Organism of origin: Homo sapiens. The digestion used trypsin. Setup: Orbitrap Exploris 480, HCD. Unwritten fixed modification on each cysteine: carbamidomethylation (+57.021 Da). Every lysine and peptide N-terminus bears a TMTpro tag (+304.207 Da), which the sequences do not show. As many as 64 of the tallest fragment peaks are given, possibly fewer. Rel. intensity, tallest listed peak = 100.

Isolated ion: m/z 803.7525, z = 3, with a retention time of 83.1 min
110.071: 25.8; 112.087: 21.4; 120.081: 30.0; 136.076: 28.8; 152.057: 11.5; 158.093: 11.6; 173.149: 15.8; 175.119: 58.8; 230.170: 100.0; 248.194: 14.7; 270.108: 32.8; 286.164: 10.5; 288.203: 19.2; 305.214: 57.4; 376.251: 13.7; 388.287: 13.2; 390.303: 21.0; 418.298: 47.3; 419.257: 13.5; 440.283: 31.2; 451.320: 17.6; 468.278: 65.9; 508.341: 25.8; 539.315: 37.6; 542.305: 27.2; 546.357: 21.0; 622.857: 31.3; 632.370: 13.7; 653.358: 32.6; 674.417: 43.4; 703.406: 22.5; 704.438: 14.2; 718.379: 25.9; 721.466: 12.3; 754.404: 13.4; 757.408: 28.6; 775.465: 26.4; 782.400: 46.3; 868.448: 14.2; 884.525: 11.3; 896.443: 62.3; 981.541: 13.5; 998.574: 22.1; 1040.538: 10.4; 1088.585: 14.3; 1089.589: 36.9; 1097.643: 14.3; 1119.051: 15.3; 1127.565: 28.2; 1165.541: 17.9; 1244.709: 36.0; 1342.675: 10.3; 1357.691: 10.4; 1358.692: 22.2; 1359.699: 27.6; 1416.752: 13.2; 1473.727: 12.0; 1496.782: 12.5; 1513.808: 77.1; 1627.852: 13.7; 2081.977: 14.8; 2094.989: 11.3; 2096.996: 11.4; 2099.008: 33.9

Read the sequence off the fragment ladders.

The neutral mass of the precursor (m/z 803.7525, 3+) is 2408.236 Da.

Here is the y series, read from the C-terminus and starting from water plus a proton (19.018):
y1 175.119: +156.101 = R
y3 721.466: +546.347 = possibly K(+304.21) + N (order not shown)
y4 884.525: +163.059 = Y
y5 998.574: +114.049 = N
y6 1097.643: +99.069 = V
y7 1244.709: +147.066 = F
y9 1416.752: +172.043 = possibly D + G (order not shown)
y10 1513.808: +97.056 = P
y11 1627.852: +114.044 = N
Subtracting the last y ion from MH+: 781.39 = a gap of unknown composition

Series: b; read from: N-terminus; start: a proton (1.007):
b1 468.278: +467.271 = Y with the terminal +304.21
b2 539.315: +71.037 = A
b3 653.358: +114.043 = N
b4 782.400: +129.042 = E
b5 896.443: +114.043 = N
b? 1165.541: +269.098 = a gap of unknown composition

That gives YANENP[172.043]FVNY[546.347]R; these steps do not settle the rest.

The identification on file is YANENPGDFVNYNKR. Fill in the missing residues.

GD weighs 172.048, for the gap of 172.043.
NK[+304.2071] weighs 546.345, for the gap of 546.347.
Its calculated mass is 2408.237 Da, and the precursor gives 2408.236.

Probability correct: 99%
Fragment annotation: imm. R-NH3 (112.087), imm. F (120.081), imm. Y (136.076), y1-NH3 (158.093), y1 (175.119), internal-PGD (270.108), whole tag (305.214), a1 (440.283), b1 (468.278), b2 (539.315), y7 2+ (622.857), b3 (653.358), y3-NH3 (704.438), y3 (721.466), a4 (754.404), y10 2+ (757.408), b4 (782.400), a5 (868.448), y4 (884.525), b5 (896.443), y5-NH3 (981.541), y5 (998.574), y6 (1097.643), b8 (1165.541), y7 (1244.709), y9 (1416.752), y10-NH3 (1496.782), y10 (1513.808), y11 (1627.852)